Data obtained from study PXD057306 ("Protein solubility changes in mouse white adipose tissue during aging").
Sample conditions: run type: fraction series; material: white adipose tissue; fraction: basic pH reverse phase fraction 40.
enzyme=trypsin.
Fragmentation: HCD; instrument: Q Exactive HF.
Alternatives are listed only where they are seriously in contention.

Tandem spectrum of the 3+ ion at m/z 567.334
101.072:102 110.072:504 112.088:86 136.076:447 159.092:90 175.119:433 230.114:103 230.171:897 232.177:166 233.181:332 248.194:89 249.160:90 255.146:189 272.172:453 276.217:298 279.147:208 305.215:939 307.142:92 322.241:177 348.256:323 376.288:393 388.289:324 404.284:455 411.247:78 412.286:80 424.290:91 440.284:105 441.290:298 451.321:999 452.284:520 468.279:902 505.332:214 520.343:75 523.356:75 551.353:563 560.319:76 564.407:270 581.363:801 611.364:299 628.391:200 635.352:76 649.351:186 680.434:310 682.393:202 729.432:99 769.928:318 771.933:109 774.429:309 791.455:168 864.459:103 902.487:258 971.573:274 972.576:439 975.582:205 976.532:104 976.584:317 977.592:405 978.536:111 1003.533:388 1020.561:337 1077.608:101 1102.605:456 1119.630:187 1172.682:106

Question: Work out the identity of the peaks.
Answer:
mz,ion
175.119,y1
272.172,y2
628.391,y5
791.455,y6
1020.561,y8
1119.630,y9
560.319,y9++
468.279,b1
581.363,b2
680.434,b3
255.146,y2-NH3
411.247,y3-NH3
611.364,y5-NH3
774.429,y6-NH3
902.487,y7-NH3
1003.533,y8-NH3
1102.605,y9-NH3
440.284,a1
101.072,imm Q
112.088,imm R-NH3
136.076,imm Y
305.215,intact tag

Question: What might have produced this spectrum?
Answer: [TMTpro]-YIVTQYSLRPR
Conf.: confident, 99%